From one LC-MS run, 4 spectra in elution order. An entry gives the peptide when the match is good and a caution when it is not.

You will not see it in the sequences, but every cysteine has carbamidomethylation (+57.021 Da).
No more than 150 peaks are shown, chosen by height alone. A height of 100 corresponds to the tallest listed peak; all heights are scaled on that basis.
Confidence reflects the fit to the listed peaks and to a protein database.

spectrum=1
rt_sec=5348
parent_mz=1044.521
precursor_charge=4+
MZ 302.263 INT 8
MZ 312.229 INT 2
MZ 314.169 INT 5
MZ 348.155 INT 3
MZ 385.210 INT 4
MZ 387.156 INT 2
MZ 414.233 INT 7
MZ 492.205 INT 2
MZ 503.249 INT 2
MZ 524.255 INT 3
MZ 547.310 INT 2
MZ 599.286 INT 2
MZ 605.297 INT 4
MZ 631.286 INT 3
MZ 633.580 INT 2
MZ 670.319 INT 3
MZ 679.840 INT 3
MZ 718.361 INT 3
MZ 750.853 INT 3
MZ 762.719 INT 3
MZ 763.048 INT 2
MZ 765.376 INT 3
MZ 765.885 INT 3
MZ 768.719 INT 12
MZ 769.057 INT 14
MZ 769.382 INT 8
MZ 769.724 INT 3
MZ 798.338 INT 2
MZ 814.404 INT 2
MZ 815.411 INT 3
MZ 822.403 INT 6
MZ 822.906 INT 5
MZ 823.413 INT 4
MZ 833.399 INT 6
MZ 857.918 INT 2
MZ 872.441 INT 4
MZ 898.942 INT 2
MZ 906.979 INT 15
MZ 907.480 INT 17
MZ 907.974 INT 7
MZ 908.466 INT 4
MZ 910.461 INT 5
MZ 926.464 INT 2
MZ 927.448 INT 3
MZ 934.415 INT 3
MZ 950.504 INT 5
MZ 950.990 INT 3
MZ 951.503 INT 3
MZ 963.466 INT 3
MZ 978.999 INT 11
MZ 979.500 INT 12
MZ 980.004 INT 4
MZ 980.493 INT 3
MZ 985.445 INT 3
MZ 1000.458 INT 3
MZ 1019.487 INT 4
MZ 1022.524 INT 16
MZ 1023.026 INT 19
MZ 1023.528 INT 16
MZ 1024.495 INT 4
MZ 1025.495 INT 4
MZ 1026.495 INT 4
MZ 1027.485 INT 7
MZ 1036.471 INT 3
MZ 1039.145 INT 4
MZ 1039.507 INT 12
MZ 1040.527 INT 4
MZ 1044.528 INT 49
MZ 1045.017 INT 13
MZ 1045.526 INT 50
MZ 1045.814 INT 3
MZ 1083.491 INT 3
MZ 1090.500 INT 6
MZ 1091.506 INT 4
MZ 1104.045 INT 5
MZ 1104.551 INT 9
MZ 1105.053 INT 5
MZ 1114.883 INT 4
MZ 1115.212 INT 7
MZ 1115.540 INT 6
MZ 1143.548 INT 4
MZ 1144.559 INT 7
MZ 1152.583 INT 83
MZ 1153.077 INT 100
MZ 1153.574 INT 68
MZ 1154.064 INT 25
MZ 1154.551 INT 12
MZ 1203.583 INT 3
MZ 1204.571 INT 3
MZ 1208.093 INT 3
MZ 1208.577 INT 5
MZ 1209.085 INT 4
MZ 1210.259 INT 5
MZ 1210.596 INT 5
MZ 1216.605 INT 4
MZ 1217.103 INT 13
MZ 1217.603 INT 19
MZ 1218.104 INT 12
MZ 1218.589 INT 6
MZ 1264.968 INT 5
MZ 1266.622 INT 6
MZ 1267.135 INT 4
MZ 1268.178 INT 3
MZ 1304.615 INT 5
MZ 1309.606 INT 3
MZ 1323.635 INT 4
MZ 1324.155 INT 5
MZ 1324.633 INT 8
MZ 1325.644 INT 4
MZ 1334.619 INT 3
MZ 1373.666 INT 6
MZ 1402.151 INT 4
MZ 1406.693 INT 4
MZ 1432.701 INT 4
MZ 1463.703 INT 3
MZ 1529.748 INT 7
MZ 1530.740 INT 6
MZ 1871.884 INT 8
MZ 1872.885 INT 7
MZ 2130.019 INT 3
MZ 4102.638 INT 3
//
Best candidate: ALEAYGLDPEKWGVNVQ(+0.98)PYSGSPANFAAYTALLRPHDR
Match probability: 85%
Other candidates: none close
Calculated monoisotopic mass: 4174.0548 Da; Matched intensity: 61%; Bonds covered: 17 of 37; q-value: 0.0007
Fragment assignments:
1153.077  y21^2+ isotope
1152.583  y21^2+
1153.574  y21^2+ 2nd isotope
1217.603  y22^2+ isotope
1023.026  y19^2+ isotope
907.480  y16^2+ isotope
1022.524  y19^2+
1023.528  y19^2+ 2nd isotope
906.979  y16^2+
769.057  y21^3+ isotope
1217.103  y22^2+
1039.507  y28^3+
979.500  y18^2+ isotope
768.719  y21^3+
1218.104  y22^2+ 2nd isotope
978.999  y18^2+
1104.551  y20^2+ isotope
1871.884  b17
1872.885  b17 isotope
1115.212  y30^3+ isotope
907.974  y16^2+ 2nd isotope
1529.748  b14
833.399  b8
1266.622  y23^2+
822.403  b15^2+
1115.540  y30^3+ 2nd isotope
1373.666  b12
1530.740  b14 isotope
1208.577  y22-NH3^2+
1104.045  y20^2+
1105.053  y20^2+ 2nd isotope
950.504  y17^2+
314.169  b3
822.906  b15^2+ isotope
1114.883  y30^3+
1209.085  y22-NH3^2+ isotope
980.004  y18^2+ 2nd isotope
1323.635  y24^2+
823.413  b15^2+ 2nd isotope
605.297  b6
1267.135  y23^2+ isotope
1143.548  y21-H2O^2+
385.210  b4
927.448  b17-H2O^2+
524.255  y4
348.155  internal PYS
718.361  b7
1208.093  y22-H2O^2+
765.376  b14^2+
814.404  y14-NH3^2+
492.205  internal PYSGS

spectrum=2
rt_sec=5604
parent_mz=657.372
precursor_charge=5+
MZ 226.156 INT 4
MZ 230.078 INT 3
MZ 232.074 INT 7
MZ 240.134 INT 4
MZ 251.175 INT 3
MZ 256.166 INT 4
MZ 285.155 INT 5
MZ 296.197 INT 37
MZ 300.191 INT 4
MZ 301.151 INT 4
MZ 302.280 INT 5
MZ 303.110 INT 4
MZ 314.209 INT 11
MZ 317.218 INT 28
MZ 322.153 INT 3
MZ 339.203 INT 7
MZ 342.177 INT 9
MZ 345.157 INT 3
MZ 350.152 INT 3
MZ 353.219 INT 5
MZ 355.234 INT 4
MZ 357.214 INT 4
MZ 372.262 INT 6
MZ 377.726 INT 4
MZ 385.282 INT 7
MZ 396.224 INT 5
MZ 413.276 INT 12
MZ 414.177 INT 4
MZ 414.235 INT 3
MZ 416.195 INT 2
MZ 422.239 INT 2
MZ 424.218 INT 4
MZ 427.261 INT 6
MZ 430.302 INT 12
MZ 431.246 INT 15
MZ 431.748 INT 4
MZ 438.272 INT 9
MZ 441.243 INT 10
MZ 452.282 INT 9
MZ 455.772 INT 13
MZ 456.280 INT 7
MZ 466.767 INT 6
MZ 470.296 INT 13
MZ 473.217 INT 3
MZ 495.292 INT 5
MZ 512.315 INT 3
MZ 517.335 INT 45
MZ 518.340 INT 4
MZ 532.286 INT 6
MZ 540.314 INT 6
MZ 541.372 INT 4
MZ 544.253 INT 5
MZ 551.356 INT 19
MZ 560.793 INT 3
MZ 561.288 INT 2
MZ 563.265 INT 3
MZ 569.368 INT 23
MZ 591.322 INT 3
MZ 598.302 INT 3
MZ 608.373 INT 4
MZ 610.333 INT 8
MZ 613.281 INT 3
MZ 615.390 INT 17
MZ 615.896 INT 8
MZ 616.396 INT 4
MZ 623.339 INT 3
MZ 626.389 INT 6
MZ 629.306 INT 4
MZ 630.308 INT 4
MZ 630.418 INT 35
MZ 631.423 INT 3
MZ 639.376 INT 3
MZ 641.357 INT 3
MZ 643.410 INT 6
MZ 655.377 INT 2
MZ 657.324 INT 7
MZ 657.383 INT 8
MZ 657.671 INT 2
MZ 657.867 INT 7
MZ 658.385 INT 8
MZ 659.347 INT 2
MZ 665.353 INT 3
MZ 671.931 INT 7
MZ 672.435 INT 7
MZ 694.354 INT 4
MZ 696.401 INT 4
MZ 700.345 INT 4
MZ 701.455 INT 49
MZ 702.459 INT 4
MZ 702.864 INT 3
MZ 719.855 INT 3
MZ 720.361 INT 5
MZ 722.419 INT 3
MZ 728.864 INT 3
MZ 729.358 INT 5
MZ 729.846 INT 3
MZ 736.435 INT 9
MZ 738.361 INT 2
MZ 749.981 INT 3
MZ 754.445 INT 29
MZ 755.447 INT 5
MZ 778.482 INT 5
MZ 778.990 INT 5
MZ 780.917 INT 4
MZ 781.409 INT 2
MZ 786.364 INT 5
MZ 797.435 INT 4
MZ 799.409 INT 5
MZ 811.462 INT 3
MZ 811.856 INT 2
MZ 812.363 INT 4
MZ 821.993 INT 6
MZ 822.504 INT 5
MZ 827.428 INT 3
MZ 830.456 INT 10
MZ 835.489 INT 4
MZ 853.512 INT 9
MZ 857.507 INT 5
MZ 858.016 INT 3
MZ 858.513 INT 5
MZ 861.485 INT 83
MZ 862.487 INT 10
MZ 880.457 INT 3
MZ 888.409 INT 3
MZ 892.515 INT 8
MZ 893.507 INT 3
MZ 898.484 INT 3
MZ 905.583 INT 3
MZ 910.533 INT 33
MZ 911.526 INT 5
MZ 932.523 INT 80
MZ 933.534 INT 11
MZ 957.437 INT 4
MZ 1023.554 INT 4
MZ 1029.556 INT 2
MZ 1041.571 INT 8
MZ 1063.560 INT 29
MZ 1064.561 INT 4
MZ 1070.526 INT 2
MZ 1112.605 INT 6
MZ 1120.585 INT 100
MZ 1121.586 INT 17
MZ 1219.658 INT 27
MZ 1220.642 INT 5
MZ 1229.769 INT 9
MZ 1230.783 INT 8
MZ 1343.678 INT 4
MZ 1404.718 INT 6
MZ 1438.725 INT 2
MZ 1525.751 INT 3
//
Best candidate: N(+0.98)DEELNKLLGEVTIASGGVLPNIHAVLLPKK
Match probability: 20%
Other candidates: NDEELN(+0.98)KLLGEVTIASGGVLPNIHAVLLPKK (20%)
Fragment assignments (first sequence):
615.390  y11^2+
1229.769  y11
1230.783  y11 isotope
615.896  y11^2+ isotope
672.435  y12^2+ isotope
671.931  y12^2+
821.993  y16^2+
372.262  y3
857.507  y17^2+
778.482  y15^2+
778.990  y15^2+ isotope
720.361  b13-NH3^2+
858.513  y17^2+ 2nd isotope
414.177  b7-NH3^2+
957.437  b8
616.396  y11^2+ 2nd isotope
355.234  y3-NH3
728.864  b13^2+
719.855  b13-H2O^2+
905.583  y8
749.981  y14^2+
858.016  y17^2+ isotope
1438.725  b13-H2O
1070.526  b9

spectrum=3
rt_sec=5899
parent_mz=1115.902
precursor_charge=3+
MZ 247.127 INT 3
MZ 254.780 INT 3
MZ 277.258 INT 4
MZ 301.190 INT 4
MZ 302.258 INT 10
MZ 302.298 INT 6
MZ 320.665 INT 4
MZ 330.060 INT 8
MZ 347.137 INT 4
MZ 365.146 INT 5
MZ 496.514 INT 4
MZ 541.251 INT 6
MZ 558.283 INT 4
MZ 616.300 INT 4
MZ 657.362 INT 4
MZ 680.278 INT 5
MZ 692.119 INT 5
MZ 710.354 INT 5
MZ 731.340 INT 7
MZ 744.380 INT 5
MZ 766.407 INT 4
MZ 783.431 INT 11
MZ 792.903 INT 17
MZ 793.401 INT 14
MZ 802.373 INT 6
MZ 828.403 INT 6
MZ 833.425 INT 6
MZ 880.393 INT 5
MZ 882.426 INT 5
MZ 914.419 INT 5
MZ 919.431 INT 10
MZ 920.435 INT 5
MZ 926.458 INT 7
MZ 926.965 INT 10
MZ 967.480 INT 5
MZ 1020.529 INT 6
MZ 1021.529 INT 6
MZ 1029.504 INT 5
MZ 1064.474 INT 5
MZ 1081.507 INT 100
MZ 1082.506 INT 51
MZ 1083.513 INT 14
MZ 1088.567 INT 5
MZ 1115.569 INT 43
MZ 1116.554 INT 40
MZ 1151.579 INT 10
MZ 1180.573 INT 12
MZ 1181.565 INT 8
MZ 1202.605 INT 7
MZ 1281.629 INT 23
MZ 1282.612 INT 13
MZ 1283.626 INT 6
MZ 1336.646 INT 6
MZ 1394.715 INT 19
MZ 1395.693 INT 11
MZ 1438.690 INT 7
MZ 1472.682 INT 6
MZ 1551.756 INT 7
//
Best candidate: KLSNDVSLYMGQTITEAVITVPAYFNDAQR as its M+1 isotope
Match probability: 90%
Other candidates: none close
Calculated monoisotopic mass: 3343.6758 Da; Matched intensity: 57%; Bonds covered: 11 of 29; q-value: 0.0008
Fragment assignments:
1081.507  y9
1082.506  y9 isotope
1115.569  precursor^3+
1281.629  y11
1394.715  y12
1083.513  y9 2nd isotope
1180.573  y10
1151.579  b10
926.965  b17^2+ isotope
926.458  b17^2+
1336.646  b12
1020.529  b9
541.251  y9^2+
1021.529  b9 isotope
710.354  b13-H2O^2+
882.426  b16-NH3^2+
967.480  b18-NH3^2+
1088.567  y20-H2O^2+
744.380  b7
1064.474  y9-NH3
657.362  b6
558.283  b5
320.665  b6-NH3^2+

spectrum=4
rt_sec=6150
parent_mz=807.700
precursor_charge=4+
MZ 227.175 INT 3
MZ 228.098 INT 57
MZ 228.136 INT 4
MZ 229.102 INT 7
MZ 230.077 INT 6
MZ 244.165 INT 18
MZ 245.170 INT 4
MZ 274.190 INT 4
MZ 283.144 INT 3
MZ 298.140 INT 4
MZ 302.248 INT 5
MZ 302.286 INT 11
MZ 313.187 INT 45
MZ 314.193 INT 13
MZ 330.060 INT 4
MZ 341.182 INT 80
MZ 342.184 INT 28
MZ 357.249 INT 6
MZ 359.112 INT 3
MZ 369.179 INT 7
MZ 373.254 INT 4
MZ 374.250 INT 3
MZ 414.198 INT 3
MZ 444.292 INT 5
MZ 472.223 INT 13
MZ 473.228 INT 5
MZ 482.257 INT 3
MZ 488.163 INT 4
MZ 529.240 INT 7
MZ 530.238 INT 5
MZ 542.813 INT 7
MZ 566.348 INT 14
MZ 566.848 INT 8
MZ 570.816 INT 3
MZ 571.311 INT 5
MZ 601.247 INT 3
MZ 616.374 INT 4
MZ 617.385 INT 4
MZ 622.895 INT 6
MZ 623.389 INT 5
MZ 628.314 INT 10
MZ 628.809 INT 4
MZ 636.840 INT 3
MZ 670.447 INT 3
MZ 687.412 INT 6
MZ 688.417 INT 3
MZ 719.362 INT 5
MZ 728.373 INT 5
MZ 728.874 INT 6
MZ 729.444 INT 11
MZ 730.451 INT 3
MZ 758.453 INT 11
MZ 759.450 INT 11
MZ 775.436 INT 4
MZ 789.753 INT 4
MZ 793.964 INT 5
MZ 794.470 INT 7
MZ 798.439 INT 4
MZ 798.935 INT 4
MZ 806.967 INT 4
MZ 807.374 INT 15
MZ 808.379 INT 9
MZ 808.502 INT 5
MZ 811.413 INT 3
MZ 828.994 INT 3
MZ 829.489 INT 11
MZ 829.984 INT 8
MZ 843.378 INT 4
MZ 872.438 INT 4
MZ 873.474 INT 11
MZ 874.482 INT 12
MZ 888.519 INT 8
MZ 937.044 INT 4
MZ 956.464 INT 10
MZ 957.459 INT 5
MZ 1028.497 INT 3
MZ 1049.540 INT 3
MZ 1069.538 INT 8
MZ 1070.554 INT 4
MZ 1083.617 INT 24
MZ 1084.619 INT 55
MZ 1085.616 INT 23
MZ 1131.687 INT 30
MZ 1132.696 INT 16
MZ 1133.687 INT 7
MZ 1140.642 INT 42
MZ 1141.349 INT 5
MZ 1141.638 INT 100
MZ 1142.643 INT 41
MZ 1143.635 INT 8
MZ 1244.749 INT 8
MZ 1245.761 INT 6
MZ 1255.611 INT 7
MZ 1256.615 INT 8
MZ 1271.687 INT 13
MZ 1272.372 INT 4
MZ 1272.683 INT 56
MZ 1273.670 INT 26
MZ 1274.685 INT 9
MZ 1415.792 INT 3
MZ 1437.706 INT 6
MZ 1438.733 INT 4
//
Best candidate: NDEELNKLLADVTIAEGGVLPNIHSILLPK as its M+2 isotope
Match probability: 99%
Other candidates: none close
Calculated monoisotopic mass: 3224.7656 Da; Matched intensity: 22%; Bonds covered: 16 of 29; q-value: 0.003
Fragment assignments:
1131.687  y10
244.165  y2
1132.696  y10 isotope
566.348  y10^2+
729.444  y14^2+
829.489  y16^2+
628.314  b11^2+
956.464  b8
566.848  y10^2+ isotope
1244.749  y11
1069.538  b9
1256.615  b11 isotope
829.984  y16^2+ isotope
794.470  y15^2+ isotope
1255.611  b11
1245.761  y11 isotope
230.077  b2
622.895  y11^2+
1437.706  b13-H2O
357.249  y3
728.874  b13^2+ isotope
728.373  b13^2+
793.964  y15^2+
957.459  b8 isotope
719.362  b13-H2O^2+
1438.733  b13-NH3
488.163  b4
628.809  b11^2+ isotope
245.170  y2 isotope
843.378  b7
670.447  y6
601.247  b5
811.413  b15-H2O^2+

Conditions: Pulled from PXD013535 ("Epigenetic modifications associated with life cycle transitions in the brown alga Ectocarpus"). The biological source of the sample is Ectocarpus siliculosus. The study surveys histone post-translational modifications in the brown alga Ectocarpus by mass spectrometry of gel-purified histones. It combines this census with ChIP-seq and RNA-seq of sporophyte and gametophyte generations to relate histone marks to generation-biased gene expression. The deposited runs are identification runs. Proteolytic enzyme: trypsin. Instrument and fragmentation method: Q Exactive HF-X, HCD.